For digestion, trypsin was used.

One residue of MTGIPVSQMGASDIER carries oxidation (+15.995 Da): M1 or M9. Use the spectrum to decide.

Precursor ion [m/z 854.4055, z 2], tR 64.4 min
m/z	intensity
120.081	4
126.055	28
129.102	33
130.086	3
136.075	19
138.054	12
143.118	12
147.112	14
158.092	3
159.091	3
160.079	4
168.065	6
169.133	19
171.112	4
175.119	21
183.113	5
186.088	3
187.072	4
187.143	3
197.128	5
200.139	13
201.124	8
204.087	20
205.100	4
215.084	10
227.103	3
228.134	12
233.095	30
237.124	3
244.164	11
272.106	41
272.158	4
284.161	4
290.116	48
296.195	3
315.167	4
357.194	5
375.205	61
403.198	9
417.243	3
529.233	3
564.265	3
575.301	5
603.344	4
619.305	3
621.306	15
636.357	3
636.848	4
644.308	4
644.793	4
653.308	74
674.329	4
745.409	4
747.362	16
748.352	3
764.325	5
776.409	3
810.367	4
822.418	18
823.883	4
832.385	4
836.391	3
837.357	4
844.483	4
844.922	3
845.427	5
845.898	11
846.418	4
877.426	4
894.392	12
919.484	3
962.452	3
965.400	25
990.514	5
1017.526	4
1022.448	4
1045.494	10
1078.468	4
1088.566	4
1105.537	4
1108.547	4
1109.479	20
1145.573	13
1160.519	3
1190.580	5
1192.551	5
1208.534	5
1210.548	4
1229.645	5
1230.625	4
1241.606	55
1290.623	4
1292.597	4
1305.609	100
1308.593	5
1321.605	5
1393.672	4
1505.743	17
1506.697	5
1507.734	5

The modification resides on M9; written in full, MTGIPVSQM(+15.99)GASDIER. The ions b3 at 290.116, y12(2+) at 653.308 and y12 at 1305.609 fit M9 and not M1.

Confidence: 0.99
Peak labels: 175.12 y1 +R, 417.24 y3 +IE, 619.31 y5 +SD, 747.36 y7 +GA, 894.39 y8 +M(+15.99), 1022.45 y9 +Q, 1109.48 y10 +S, 1208.53 y11 +V, 1305.61 y12 +P, 653.31 y12(2+), 233.10 b2 +MT, 290.12 b3 +G, 403.20 b4 +I, 158.09 y1-NH3, 1045.49 y10-CH4SO, 1241.61 y12-CH4SO, 621.31 y12-CH4SO(2+), 644.31 y12-H2O(2+), 644.79 y12-NH3(2+), 215.08 b2-H2O, 272.11 b3-H2O, 205.10 a2, 375.21 a4, 845.90 parent-NH3(2+), 272.16 int(TGI), 284.16 int(PVS), 315.17 int(VSQ)